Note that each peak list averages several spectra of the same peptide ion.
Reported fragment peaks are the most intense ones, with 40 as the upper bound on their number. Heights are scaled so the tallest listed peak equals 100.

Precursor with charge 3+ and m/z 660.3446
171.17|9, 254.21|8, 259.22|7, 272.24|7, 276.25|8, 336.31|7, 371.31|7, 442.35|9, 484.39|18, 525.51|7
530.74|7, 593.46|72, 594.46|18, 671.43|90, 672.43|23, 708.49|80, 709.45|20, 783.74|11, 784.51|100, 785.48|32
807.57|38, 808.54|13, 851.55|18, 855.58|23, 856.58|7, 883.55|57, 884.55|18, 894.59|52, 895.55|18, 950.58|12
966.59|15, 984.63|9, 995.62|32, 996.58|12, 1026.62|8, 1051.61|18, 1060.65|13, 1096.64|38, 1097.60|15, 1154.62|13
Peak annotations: {"y2 +TR": 276.25, "y5 +GFI": 593.46, "y6 +D": 708.49, "y7 +V": 807.57, "y8 +S": 894.59, "y9 +T": 995.62, "y10 +T": 1096.64, "b6": 671.43, "b6^2+": 336.31, "b7 +L": 784.51, "b8 +V": 883.55, "b8^2+": 442.35, "b9 +T": 984.63, "y2-NH3": 259.22, "b9-H2O": 966.59, "b11-H2O": 1154.62, "a8": 855.58, "y5 isotope": 594.46, "b6 isotope": 672.43, "y6 isotope": 709.45, "b7 isotope": 785.48, "y7 isotope": 808.54, "b8 isotope": 884.55, "y8 isotope": 895.55, "y9 isotope": 996.58, "y10 isotope": 1097.60}
Sequence: VRDNADLVTTSVDGFITR
P(correct): 0.99
PTMs: none
Share of listed intensity explained: 84%
Backbone bonds with an ion: 9 of 17
Residues whose order the peaks leave open: V1-D6, G14-I16, T17-R18

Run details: The biological source of the sample is Zea mays. Peptides were fragmented with HCD. The fragment scans are low resolution (about ±0.5 m/z).